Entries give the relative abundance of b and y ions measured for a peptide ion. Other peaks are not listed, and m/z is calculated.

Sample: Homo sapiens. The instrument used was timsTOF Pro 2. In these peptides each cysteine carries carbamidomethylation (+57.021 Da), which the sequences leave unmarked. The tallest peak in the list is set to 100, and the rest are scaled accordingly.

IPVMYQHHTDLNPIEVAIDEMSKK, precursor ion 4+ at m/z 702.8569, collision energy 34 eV
mz=425.7206 int=46.3 "y7²⁺"
mz=493.2803 int=62.2 "y4"
mz=503.7500 int=69.5 "b8²⁺"
mz=611.7873 int=100.0 "b10²⁺"
mz=622.3229 int=28.1 "y5"
mz=668.3293 int=63.4 "b11²⁺"
mz=680.3630 int=51.2 "y12²⁺"
mz=725.3508 int=13.4 "b12²⁺"
mz=737.3498 int=35.4 "y6"
mz=850.4339 int=42.7 "y7"
mz=851.4400 int=12.2 "y15²⁺"
mz=921.4710 int=42.7 "y8"
mz=1020.5394 int=26.8 "y9"
mz=1094.0488 int=12.2 "b19²⁺"
mz=1149.5820 int=39.0 "y10"
mz=1222.5674 int=13.4 "b10"
mz=1359.7189 int=42.7 "y12"
mz=1449.6943 int=12.2 "b12"

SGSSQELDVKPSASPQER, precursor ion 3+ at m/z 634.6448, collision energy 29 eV
mz=436.2170 int=100.0 "y8²⁺"
mz=447.1834 int=21.4 "b5"
mz=500.2645 int=38.1 "y9²⁺"
mz=529.2729 int=8.7 "y4"
mz=549.7988 int=46.0 "y10²⁺"
mz=576.2260 int=67.5 "b6"
mz=607.3122 int=39.7 "y11²⁺"
mz=616.3049 int=38.1 "y5"
mz=663.8542 int=51.6 "y12²⁺"
mz=689.3101 int=40.5 "b7"
mz=728.3755 int=43.7 "y13²⁺"
mz=774.3741 int=31.7 "y7"
mz=792.4048 int=64.3 "y14²⁺"
mz=835.9208 int=34.1 "y15²⁺"
mz=871.4268 int=50.0 "y8"
mz=879.4368 int=36.5 "y16²⁺"
mz=999.5218 int=19.8 "y9"

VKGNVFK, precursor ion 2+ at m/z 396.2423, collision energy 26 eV
mz=228.1707 int=33.7 "b2"
mz=294.1812 int=28.8 "y2"
mz=393.2496 int=92.5 "y3"
mz=399.2350 int=97.5 "b4"
mz=498.3035 int=46.2 "b5"
mz=507.2926 int=100.0 "y4"
mz=564.3140 int=66.3 "y5"
mz=692.4090 int=77.5 "y6"

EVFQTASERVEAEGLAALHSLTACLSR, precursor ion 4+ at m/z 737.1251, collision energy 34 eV
mz=522.7664 int=31.2 "y9²⁺"
mz=579.3084 int=25.8 "y10²⁺"
mz=606.3028 int=47.3 "y5"
mz=650.3455 int=50.5 "y12²⁺"
mz=706.8876 int=52.7 "y13²⁺"
mz=707.3505 int=49.5 "y6"
mz=735.3983 int=28.0 "y14²⁺"
mz=799.9196 int=54.8 "y15²⁺"
mz=820.4346 int=10.8 "y7"
mz=907.4666 int=100.0 "y8"
mz=951.4838 int=29.0 "b18²⁺"
mz=1044.5255 int=29.0 "y9"
mz=1157.6095 int=39.8 "y10"
mz=1276.6168 int=10.8 "b11"
mz=1299.6838 int=52.7 "y12"
mz=1408.7216 int=11.8 "y26²⁺"

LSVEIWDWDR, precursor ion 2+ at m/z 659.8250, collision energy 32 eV
mz=201.1234 int=8.5 "b2"
mz=290.1459 int=18.6 "y2"
mz=300.1918 int=57.4 "b3"
mz=429.2344 int=44.2 "b4"
mz=476.2252 int=94.6 "y3"
mz=542.3184 int=19.4 "b5"
mz=591.2521 int=100.0 "y4"
mz=777.3315 int=58.9 "y5"
mz=843.4247 int=7.8 "b7"
mz=890.4155 int=74.4 "y6"
mz=1019.4581 int=67.4 "y7"
mz=1118.5265 int=45.7 "y8"
mz=1205.5586 int=40.3 "y9"